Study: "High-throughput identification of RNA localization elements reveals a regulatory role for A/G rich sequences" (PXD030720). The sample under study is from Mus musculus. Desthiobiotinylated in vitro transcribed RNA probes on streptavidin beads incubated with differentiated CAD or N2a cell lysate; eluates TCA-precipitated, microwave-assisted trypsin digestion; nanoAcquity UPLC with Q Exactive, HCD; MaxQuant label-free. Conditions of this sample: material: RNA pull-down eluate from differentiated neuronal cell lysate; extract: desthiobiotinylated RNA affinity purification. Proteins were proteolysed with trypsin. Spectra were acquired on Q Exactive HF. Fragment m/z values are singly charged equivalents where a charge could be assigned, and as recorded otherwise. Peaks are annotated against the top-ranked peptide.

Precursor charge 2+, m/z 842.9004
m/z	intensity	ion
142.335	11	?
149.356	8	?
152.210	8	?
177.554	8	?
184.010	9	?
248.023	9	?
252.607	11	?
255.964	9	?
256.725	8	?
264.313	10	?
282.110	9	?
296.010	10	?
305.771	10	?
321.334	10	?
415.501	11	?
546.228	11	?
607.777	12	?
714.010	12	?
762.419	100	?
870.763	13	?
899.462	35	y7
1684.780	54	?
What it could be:
1. SSPERNDWEPPDKK: 60%